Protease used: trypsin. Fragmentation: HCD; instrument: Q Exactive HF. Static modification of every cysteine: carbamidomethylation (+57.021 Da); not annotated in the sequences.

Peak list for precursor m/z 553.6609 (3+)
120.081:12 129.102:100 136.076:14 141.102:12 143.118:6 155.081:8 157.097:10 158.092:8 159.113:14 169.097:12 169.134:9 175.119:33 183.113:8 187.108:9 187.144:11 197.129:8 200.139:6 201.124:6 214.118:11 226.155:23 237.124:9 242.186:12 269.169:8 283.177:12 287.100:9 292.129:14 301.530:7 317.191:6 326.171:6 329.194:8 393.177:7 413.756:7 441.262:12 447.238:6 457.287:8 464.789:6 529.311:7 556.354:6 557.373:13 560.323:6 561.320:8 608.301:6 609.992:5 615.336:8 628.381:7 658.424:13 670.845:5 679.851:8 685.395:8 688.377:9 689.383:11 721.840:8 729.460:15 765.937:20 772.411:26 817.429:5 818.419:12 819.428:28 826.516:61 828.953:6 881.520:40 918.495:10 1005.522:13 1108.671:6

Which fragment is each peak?
y1 175.119, y5 557.373, y6 658.424, y7 729.460, y8 826.516, y8++ 413.756, y11 1108.671, y12++ 628.381, y15++ 765.937, b6 608.301, y1-NH3 158.092, int GPK 283.177, int SFG 292.129, int TSFG 393.177, F immonium 120.081

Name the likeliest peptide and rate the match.
KSTSFGPKPATGLVLR
Confidence: near certain
Probable co-eluting peptide: VGGATYQVPVEVKPGR/3 at m/z 552.98, with b2 157.097, b3 214.118, y3 329.194, y4 457.287, y5 556.354, y6 685.395, y8 881.520